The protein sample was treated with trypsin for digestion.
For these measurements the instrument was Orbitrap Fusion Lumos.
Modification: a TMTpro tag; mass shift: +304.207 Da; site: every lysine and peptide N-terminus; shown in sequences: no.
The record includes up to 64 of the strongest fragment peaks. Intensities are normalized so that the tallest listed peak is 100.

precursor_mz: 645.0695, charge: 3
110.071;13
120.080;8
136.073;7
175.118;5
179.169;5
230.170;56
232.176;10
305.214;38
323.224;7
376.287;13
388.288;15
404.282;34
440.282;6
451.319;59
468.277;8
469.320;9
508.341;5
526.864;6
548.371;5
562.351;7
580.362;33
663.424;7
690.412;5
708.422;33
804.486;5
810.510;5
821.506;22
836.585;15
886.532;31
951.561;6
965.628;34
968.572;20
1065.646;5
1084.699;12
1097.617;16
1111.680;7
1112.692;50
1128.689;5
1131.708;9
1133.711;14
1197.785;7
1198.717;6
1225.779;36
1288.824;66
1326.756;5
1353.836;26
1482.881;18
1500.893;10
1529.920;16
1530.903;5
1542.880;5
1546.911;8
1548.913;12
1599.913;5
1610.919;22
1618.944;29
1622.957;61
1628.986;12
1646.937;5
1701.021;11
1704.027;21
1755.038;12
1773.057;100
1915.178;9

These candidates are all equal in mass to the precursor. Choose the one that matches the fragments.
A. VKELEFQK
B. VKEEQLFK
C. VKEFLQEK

Candidate C: VKEFLQEK.

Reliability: 99%
Fragment matches: 451.319 [y1], 580.362 [y2], 708.422 [y3], 821.506 [y4], 968.572 [y5], 1097.617 [y6], 1529.920 [y7], 404.282 [b1], 836.585 [b2], 965.628 [b3], 1112.692 [b4], 1225.779 [b5], 1353.836 [b6], 1482.881 [b7], 562.351 [y2-H2O], 690.412 [y3-H2O], 804.486 [y4-NH3], 376.287 [a1], 1084.699 [a4], 1197.785 [a5], 120.080 [imm. F], 305.214 [intact tag]